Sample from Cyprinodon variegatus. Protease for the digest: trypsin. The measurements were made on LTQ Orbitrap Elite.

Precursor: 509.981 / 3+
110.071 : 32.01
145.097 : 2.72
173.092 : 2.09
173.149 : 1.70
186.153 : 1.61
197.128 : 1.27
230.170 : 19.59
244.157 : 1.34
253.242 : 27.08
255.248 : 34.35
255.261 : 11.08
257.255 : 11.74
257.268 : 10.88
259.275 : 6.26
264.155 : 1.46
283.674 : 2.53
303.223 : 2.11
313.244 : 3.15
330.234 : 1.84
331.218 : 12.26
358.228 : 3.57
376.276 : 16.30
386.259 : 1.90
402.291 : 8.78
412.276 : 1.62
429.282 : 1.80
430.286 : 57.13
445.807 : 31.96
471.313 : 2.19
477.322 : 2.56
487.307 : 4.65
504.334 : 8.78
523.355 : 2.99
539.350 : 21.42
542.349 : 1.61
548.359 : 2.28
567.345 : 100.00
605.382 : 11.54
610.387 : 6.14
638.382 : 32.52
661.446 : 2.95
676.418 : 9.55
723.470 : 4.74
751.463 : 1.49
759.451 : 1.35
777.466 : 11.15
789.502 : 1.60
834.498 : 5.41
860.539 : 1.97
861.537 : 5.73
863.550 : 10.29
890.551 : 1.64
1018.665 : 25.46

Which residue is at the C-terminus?
Lysine, written K.

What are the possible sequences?
[+229.1629]-TVHAITATQK[+229.1629] [0.99]

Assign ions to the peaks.
110.071 Imm-H
145.097 internal TA-CO
173.092 internal TA
230.170 cleaved tag
244.157 y2-NH3++
303.223 a1+
331.218 b1+
376.276 y1+
402.291 a2+
412.276 b2-H2O+
430.286 b2+
487.307 y2-NH3+
504.334 y2+
539.350 a3+
567.345 b3+
605.382 y3+
610.387 a4+
638.382 b4+
676.418 y4+
723.470 a5+
751.463 b5+
759.451 y5-H2O+
777.466 y5+
834.498 b6-H2O+
890.551 y6+

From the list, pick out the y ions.
y1, y2, y3, y4, y5 and y6.